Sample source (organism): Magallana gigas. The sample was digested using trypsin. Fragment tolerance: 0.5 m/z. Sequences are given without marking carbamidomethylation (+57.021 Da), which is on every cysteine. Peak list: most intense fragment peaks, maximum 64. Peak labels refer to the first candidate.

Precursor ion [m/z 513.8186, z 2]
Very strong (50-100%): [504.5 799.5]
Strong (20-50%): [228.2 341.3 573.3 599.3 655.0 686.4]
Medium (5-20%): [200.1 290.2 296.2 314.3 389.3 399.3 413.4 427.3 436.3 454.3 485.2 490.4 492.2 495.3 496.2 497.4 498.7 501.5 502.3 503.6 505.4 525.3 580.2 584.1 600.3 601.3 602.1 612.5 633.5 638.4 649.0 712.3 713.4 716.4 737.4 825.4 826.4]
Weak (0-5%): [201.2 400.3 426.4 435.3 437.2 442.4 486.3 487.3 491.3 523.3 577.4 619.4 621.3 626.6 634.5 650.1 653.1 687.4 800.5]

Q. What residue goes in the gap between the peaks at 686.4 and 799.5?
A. A difference of 113.1 is observed; it matches leucine or isoleucine (L/I), residue mass 113.1.

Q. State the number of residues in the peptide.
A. 9 residues.

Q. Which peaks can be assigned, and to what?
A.
y2 +DR 290.2
y3 +V 389.3
y4 +L 502.3
y5 +A 573.3
y6 +I 686.4
y7 +I 799.5
b2 +NI 228.2
b3 +I 341.3
b4 +I 454.3
b5 +A 525.3
b6 +L 638.4
b7 +V 737.4
y4-NH3 485.2
b4-H2O 436.3
b6-NH3 621.3
a2 200.1
p-H2O 2+ 504.5
y6 isotope 687.4
y7 isotope 800.5

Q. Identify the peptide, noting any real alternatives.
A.
- NIIIALVDR (near certain, 99%)